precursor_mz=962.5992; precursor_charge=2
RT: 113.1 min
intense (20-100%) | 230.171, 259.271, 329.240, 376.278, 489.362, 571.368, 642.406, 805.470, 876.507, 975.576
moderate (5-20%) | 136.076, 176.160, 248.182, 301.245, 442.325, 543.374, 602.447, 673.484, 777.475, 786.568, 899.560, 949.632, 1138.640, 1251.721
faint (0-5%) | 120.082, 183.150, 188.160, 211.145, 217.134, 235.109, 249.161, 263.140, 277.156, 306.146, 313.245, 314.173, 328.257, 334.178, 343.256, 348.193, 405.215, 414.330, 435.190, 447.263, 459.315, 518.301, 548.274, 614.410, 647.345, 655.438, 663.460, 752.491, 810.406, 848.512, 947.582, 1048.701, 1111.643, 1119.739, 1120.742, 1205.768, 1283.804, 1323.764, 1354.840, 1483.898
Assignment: (+229.16)-VLEAYAVYLAILK(+229.16) (99%)
Modified residues: a TMT 6/10/11-plex tag on the N-terminus and a TMT 6/10/11-plex tag on K13
Formula: C88[13C]8H156N16[15N]2O22
Theoretical neutral mass: 1923.1851 Da
Mass error: -0.6 ppm
Protein's organism: Bacillus subtilis
Measured neutral mass: 1923.184 Da
Order not fixed by the main ion series: none
Fragment annotation:
376.278 y1
489.362 y2
602.447 y3
673.484 y4
786.568 y5
949.632 y6
1048.701 y7
1119.739 y8
329.240 b1
442.325 b2
571.368 b3
642.406 b4
805.470 b5
876.507 b6
975.576 b7
1138.640 b8
1251.721 b9
301.245 a1
414.330 a2
543.374 a3
614.410 a4
777.475 a5
848.512 a6
947.582 a7
235.109 internal AY
249.161 internal YL-CO
263.140 internal VY
277.156 internal YL
306.146 internal AYA
314.173 internal LEA
334.178 internal YAV
348.193 internal YLA
405.215 internal AYAV
435.190 internal EAYA
447.263 internal AVYL
136.076 imm. Y
230.171 intact tag
1120.742 y8 13C

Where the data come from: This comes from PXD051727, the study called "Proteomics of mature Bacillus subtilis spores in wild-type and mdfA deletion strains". This one is from Bacillus subtilis PY79. Experimental condition: strain: PY79; material: mature spores; extract: high pH reversed-phase peptide fraction; fraction: 8. Cleaved with trypsin. Acquisition was done on Orbitrap Fusion.